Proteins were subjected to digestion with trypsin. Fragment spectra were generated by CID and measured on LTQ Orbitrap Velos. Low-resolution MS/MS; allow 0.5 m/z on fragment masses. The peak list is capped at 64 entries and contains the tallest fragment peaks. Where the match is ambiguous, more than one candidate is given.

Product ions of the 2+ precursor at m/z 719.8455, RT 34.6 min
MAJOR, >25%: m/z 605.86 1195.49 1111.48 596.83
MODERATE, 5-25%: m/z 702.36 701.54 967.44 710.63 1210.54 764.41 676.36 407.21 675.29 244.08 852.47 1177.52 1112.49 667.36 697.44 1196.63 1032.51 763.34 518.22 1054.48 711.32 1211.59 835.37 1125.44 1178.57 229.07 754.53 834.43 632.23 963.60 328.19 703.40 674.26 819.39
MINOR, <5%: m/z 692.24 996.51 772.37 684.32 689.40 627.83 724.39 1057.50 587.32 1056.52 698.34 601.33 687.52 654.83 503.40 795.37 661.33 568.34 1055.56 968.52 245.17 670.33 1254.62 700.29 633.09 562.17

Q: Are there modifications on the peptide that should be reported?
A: No, nothing to report.

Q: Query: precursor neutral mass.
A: A neutral mass of 1437.676 Da follows from (m/z − 1.00728) × 2.

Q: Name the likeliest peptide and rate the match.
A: VEVGSDQGPYYPK (99%)

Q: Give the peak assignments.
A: 605.86 y11++ | 1195.49 b11 | 1111.48 y10 | 596.83 y11-H2O++ | 967.44 y8 | 710.63 parent-H2O++ | 1210.54 y11 | 407.21 y3 | 244.08 y2 | 852.47 y7 | 1177.52 b11-H2O | 1112.49 y10 13C | 667.36 y5 | 697.44 b7-H2O | 1196.63 b11 13C | 1032.51 b10 | 1054.48 y9 | 1211.59 y11 13C | 835.37 y7-NH3 | 229.07 b2 | 834.43 y7-H2O | 328.19 b3 | 772.37 b8 | 724.39 y6 | 587.32 b6 | 1055.56 y9 13C | 968.52 y8 13C | 670.33 y12++